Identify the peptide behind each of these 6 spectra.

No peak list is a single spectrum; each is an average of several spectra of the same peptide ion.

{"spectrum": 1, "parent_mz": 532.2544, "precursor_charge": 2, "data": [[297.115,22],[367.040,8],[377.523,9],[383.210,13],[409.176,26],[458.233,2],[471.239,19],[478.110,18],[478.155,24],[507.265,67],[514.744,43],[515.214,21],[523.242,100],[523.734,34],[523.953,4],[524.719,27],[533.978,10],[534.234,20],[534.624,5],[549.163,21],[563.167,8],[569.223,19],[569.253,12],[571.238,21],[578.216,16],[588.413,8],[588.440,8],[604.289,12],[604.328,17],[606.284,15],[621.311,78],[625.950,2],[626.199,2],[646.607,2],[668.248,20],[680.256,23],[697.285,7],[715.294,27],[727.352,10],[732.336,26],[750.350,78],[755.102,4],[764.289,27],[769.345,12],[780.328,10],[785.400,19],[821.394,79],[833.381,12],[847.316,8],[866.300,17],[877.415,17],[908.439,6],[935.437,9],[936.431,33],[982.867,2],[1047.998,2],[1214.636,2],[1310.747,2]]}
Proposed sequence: QNAENGTTTK [0.99]
Matched peaks: 507.265 is y5; 621.311 is y6; 750.350 is y7; 821.394 is y8; 935.437 is y9; 715.294 is b7; 604.289 is y6-NH3; 732.336 is y7-H2O; 297.115 is b3-NH3; 697.285 is b7-H2O; 523.242 is precursor-H2O++; 523.734 is precursor-NH3++

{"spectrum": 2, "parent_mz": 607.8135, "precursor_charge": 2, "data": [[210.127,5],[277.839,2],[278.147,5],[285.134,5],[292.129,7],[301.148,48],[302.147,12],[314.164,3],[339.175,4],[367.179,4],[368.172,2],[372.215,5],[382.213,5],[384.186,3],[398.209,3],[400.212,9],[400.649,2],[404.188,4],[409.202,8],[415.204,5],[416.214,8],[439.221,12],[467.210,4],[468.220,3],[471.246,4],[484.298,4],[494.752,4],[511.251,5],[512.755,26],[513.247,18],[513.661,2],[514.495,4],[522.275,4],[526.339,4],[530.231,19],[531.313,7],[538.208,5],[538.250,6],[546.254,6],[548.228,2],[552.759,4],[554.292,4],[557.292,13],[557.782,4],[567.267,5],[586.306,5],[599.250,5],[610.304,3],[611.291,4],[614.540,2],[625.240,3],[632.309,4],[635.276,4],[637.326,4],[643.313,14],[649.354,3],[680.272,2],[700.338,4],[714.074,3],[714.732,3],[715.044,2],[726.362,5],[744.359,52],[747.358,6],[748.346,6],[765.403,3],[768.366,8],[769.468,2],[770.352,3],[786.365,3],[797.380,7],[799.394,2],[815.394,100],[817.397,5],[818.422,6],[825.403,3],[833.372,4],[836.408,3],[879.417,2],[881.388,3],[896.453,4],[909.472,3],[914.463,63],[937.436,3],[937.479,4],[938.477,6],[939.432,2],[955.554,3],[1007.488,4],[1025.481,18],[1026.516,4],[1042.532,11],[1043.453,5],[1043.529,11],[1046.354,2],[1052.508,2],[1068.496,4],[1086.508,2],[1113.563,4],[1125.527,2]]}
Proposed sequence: TAQVATIDHMK [0.99]
Matched peaks: 278.147 is y2; 415.204 is y3; 530.231 is y4; 643.313 is y5; 744.359 is y6; 815.394 is y7; 914.463 is y8; 1042.532 is y9; 1113.563 is y10; 557.292 is y10++; 301.148 is b3; 400.212 is b4; 471.246 is b5; 1068.496 is b10; 726.362 is y6-H2O; 797.380 is y7-H2O; 896.453 is y8-H2O; 1025.481 is y9-NH3; 512.755 is y9-H2O++; 513.247 is y9-NH3++; 554.292 is b6-H2O; 372.215 is a4; 302.147 is b3 M+1; 1043.529 is y9 M+1

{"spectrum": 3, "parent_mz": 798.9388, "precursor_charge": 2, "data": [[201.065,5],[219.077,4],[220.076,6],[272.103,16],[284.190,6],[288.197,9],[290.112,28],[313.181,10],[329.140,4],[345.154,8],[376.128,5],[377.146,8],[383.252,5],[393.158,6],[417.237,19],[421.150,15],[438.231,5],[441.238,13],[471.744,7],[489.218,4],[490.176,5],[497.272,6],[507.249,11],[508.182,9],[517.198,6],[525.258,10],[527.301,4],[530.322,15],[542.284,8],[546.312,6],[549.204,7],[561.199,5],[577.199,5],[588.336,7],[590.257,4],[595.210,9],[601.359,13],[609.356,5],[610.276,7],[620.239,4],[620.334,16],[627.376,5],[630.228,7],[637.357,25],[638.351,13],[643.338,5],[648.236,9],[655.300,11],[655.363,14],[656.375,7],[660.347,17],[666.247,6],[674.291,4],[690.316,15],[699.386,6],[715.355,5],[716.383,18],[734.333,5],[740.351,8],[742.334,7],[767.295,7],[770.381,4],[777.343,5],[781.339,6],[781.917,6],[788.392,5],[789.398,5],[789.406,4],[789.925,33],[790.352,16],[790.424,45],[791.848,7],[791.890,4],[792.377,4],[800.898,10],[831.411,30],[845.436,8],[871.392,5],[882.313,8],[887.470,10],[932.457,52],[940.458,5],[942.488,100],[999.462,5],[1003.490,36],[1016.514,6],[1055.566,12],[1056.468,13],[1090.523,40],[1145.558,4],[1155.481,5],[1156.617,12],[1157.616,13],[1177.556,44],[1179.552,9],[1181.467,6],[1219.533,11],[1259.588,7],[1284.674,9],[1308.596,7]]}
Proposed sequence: QAIQTLPQENVSLR [0.99]
Matched peaks: 288.197 is y2; 588.336 is y5; 845.436 is y7; 942.488 is y8; 471.744 is y8++; 1055.566 is y9; 1156.617 is y10; 1284.674 is y11; 699.386 is y12++; 313.181 is b3; 441.238 is b4; 542.284 is b5; 655.363 is b6; 525.258 is b5-NH3; 637.357 is b6-H2O; 638.351 is b6-NH3; 627.376 is a6; 789.925 is precursor-H2O++; 790.424 is precursor-NH3++; 655.300 is int. PQENVS; 656.375 is b6 M+1; 1157.616 is y10 M+1

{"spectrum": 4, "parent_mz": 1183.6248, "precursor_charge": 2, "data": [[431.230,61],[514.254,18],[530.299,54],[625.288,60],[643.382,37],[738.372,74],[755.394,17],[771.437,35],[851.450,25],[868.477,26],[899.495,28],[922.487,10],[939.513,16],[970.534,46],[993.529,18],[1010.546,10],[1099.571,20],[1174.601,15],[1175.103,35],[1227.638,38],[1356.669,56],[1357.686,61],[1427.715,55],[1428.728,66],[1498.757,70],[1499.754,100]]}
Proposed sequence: QSGIQQLLAAEQEAQQIVNAAR [0.99]
Matched peaks: 431.230 is y4; 530.299 is y5; 643.382 is y6; 771.437 is y7; 899.495 is y8; 970.534 is y9; 1099.571 is y10; 1227.638 is y11; 1356.669 is y12; 1427.715 is y13; 1498.757 is y14; 514.254 is b5; 755.394 is b7; 868.477 is b8; 939.513 is b9; 1010.546 is b10; 625.288 is b6-NH3; 738.372 is b7-NH3; 851.450 is b8-NH3; 922.487 is b9-NH3; 993.529 is b10-NH3; 1174.601 is precursor-H2O++; 1175.103 is precursor-NH3++; 1357.686 is y12 M+1; 1428.728 is y13 M+1; 1499.754 is y14 M+1

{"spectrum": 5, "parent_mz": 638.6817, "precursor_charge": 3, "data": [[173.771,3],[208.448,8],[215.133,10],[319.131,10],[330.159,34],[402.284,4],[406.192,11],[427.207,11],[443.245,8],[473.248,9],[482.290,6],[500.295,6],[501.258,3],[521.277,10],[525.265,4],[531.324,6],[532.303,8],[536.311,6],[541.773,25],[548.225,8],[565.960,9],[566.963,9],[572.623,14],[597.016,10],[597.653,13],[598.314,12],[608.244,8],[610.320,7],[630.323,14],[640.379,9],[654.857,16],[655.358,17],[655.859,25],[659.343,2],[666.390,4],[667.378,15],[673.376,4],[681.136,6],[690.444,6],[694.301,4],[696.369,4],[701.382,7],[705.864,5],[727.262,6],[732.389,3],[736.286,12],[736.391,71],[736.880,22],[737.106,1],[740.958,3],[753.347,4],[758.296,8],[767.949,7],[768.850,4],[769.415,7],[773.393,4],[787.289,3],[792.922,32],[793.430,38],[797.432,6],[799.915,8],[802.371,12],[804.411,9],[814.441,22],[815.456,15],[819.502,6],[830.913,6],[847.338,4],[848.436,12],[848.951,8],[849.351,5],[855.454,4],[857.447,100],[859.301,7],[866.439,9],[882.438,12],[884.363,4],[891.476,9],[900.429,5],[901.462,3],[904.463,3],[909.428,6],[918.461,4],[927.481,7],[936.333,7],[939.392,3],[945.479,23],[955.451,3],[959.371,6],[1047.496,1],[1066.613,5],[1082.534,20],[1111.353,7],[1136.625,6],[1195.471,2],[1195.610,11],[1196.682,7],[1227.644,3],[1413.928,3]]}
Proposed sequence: SLEIYLLHMFHEILR [0.99]
Matched peaks: 667.378 is y5; 814.441 is y6; 945.479 is y7; 473.248 is y7++; 1082.534 is y8; 541.773 is y8++; 1195.610 is y9; 598.314 is y9++; 654.857 is y10++; 736.391 is y11++; 792.922 is y12++; 857.447 is y13++; 330.159 is b3; 443.245 is b4; 797.432 is y6-NH3; 927.481 is y7-H2O; 848.436 is y13-H2O++; 701.382 is b6-H2O; 406.192 is int. EIY; 655.358 is y10++ M+1; 655.859 is y10++ M+2; 736.880 is y11++ M+1; 793.430 is y12++ M+1; 815.456 is y6 M+1; 848.951 is y13-H2O++ M+1

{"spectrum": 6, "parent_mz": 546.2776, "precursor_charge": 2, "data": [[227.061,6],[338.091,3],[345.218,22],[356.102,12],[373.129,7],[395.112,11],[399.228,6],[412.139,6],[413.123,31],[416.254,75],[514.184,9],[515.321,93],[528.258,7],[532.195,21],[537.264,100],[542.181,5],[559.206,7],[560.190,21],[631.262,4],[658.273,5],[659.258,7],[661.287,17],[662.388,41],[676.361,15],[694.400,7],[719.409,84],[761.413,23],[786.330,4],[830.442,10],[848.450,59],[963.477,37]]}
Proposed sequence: QDEGFVAGIR [0.99]
Matched peaks: 345.218 is y3; 416.254 is y4; 515.321 is y5; 662.388 is y6; 719.409 is y7; 848.450 is y8; 963.477 is y9; 373.129 is b3; 399.228 is y4-NH3; 830.442 is y8-H2O; 227.061 is b2-NH3; 356.102 is b3-NH3; 412.139 is b4-H2O; 413.123 is b4-NH3; 559.206 is b5-H2O; 560.190 is b5-NH3; 658.273 is b6-H2O; 659.258 is b6-NH3; 786.330 is b8-H2O; 537.264 is precursor-H2O++

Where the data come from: Sample organism: Zea mays. Frag. method: CID.